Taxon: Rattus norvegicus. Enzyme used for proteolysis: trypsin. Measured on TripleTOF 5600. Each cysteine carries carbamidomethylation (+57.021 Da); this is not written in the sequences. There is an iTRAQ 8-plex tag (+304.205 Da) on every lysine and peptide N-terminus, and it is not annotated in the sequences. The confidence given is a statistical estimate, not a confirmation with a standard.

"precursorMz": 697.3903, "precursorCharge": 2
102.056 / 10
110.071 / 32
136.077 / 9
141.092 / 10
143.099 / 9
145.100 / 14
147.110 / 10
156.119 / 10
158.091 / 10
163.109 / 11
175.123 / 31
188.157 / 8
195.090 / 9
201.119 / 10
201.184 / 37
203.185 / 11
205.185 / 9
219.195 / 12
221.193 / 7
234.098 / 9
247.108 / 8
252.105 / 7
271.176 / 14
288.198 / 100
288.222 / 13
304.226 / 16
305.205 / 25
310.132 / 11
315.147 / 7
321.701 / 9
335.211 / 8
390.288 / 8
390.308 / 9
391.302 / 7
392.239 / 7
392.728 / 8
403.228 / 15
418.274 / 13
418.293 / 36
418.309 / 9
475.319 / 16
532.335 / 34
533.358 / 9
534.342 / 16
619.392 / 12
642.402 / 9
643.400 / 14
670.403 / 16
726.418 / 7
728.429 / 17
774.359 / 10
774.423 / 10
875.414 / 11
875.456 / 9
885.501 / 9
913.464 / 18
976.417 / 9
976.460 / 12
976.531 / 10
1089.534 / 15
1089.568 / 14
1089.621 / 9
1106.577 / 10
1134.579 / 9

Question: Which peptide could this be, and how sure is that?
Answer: ITTGAQDDLR
Posterior probability: 0.99
Also possible: none close

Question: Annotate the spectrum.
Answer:
288.198: y2
403.228: y3
774.359: y7
875.414: y8
976.460: y9
418.293: b1
1106.577: b8
158.091: y1-NH3
271.176: y2-NH3
315.147: y5-NH3++
1089.534: b8-NH3
390.308: a1

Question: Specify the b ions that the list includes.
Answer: b1 and b8.

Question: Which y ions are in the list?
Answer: y2, y3, y7, y8 and y9.

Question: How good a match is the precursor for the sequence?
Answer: From the calculated m/z, 697.3831, an error of +10.4 ppm follows.